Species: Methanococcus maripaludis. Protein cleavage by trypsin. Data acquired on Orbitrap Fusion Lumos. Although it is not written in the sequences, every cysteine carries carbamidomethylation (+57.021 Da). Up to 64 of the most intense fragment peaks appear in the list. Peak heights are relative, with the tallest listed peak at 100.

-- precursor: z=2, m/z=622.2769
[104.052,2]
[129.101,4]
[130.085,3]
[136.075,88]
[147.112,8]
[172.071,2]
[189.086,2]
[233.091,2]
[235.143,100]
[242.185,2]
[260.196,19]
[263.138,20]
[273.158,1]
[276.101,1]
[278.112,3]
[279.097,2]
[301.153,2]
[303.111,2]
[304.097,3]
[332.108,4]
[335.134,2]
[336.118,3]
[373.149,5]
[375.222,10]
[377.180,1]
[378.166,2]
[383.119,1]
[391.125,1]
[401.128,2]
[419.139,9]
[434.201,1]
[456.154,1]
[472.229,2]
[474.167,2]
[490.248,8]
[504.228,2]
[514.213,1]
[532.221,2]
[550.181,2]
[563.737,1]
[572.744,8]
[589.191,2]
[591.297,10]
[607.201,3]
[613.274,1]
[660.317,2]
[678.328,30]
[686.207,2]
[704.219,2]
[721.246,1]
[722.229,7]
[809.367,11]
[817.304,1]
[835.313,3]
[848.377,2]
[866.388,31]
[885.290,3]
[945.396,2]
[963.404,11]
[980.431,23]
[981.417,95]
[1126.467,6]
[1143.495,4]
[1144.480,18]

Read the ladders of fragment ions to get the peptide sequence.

The precursor m/z of 622.2769 at charge 2+ translates to a neutral mass of 1242.539 Da.

Beginning at water plus a proton (19.018), read the y ions from the C-terminus:
y1 147.112: +128.094 = K
y2 260.196: +113.084 = L/I
y3 375.222: +115.026 = D
y4 490.248: +115.026 = D
y5 591.297: +101.049 = T
y6 678.328: +87.031 = S
y7 809.367: +131.039 = M
y8 866.388: +57.021 = G
y9 981.417: +115.029 = tentatively D
y10 1144.480: +163.063 = Y
Between the last y ion and the whole peptide (MH+): 99.07 = V

b series | from N-terminus | start H+ (1.007):
b2 263.138: +262.131 = maybe V + Y; order not shown
b3 378.166: +115.028 = tentatively D

Sequence with mass gaps: VY[gap 115.028]GMSTDDLK. Any L could be I.

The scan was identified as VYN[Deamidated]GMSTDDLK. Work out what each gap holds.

N[Deamidated] accounts for the 115.028 gap (calc. 115.027).
Peptide mass: 1242.544 Da (calculated).

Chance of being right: 99%
Fragment ions: 104.05 -> imm M, 129.10 -> y1-H2O, 130.09 -> y1-NH3, 136.08 -> imm Y, 147.11 -> y1, 189.09 -> internal ST, 235.14 -> a2, 242.19 -> y2-H2O, 260.20 -> y2, 263.14 -> b2, 276.10 -> internal GMS, 279.10 -> internal YN[Deamidated], 304.10 -> internal N[Deamidated]GM, 332.11 -> internal TDD, 336.12 -> internal YN[Deamidated]G, 375.22 -> y3, 378.17 -> b3, 391.13 -> internal N[Deamidated]GMS, 419.14 -> internal STDD, 490.25 -> y4, 563.74 -> y10-H2O 2+, 572.74 -> y10 2+, 591.30 -> y5, 613.27 -> precursor-H2O 2+, 660.32 -> y6-H2O, 678.33 -> y6, 809.37 -> y7, 848.38 -> y8-H2O, 866.39 -> y8, 963.40 -> y9-H2O, 981.42 -> y9, 1126.47 -> y10-H2O, 1144.48 -> y10